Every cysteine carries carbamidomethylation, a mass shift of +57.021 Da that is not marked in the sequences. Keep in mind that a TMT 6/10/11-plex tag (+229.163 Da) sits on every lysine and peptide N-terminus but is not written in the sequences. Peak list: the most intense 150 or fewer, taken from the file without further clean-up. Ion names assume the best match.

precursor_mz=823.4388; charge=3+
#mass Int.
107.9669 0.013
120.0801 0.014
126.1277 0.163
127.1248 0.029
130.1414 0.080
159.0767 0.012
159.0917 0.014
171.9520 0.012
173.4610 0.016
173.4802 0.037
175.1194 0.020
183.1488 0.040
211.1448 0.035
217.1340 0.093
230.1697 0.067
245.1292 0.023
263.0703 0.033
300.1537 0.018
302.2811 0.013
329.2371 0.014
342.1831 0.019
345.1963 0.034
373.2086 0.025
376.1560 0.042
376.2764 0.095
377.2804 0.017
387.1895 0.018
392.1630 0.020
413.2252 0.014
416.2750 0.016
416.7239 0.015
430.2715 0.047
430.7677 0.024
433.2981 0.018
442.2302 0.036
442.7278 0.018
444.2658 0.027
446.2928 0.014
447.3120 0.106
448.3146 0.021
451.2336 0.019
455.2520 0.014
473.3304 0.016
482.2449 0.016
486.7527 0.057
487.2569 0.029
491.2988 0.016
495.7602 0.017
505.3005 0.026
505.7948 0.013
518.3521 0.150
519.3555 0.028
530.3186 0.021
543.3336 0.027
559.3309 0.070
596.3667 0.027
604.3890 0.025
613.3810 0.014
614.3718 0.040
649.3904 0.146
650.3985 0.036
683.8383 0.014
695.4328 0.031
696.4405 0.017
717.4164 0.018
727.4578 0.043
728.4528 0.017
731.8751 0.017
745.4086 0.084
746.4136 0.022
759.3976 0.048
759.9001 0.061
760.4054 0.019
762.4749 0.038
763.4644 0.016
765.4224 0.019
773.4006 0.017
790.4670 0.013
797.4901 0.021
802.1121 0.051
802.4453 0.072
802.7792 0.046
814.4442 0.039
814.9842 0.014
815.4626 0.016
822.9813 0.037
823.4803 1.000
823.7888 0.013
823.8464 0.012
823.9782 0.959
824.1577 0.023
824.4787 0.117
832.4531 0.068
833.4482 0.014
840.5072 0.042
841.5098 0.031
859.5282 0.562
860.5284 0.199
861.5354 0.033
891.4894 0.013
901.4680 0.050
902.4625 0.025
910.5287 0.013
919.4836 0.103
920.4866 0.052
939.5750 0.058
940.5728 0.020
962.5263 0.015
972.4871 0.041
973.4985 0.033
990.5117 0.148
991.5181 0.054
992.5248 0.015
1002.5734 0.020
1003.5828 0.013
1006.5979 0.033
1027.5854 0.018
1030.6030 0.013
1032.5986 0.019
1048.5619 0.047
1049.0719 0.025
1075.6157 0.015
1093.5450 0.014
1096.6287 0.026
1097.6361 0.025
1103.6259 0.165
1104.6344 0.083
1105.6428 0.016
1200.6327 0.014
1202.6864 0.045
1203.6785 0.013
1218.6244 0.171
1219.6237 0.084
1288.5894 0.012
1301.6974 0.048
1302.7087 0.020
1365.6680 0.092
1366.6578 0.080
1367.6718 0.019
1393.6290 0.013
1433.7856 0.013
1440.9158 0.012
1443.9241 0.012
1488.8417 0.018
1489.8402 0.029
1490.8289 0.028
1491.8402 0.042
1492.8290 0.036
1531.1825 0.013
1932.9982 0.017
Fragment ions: y1 +K (376.28), y2 +A (447.31), y3 +A (518.35), y4 +M (649.39), y5 +L (762.47), y6 +P (859.53), y6++ (430.27), y7 +F (1006.60), b1 +V (329.24), b3 +TE (559.33), b4 +W (745.41), b6 +SS (919.48), b7 +A (990.51), b9 +LD (1218.62), b10 +M(+15.99) (1365.67), b6-H2O (901.47), a4 (717.42), internal-SA (159.08), internal-PL-CO (183.15), internal-PL (211.14), internal-PF-CO (217.13), internal-PF (245.13), internal-DM(+15.99) (263.07), internal-ALD (300.15), internal-PFP (342.18), internal-LDM(+15.99) (376.16), internal-SALD (387.19), internal-M(+15.99)PF (392.16), internal-PLMA (413.23), imm F (120.08), imm W (159.09), intact tag (230.17), reporter ion (126.13), reporter ion (127.12), reporter ion (130.14), y1 isotope (377.28), y2 isotope (448.31), y3 isotope (519.36), y4 isotope (650.40), b4 isotope (746.41), y6 isotope (860.53), y6 2nd isotope (861.54), b6 isotope (920.49), b7 isotope (991.52), b7 2nd isotope (992.52), b9 isotope (1219.62)
Plausible peptides:
1) VTEWSSALDM(+15.99)PFPLMAAK (secure)
Formula: C107[13C]8H180N22[15N]2O31S2 | Calculated monoisotopic mass: 2467.2897 Da | Precursor mass error: +2.0 ppm | Matched intensity: 40% | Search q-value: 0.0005 | Source protein: L-amino acid oxidase catalytic subunit M[alpha] (LAO1, O04923) | Species: Chlamydomonas reinhardtii | Observed mass: 2467.295 Da | Residues the ladder does not order: T2-E3, L8-D9

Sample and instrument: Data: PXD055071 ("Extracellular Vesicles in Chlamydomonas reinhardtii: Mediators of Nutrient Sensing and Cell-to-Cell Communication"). The sample was taken from Chlamydomonas reinhardtii. Sample details: material: extracellular vesicles from culture medium. Enzyme used for proteolysis: trypsin. Peptides were fragmented with HCD and the spectra were recorded on Orbitrap Fusion.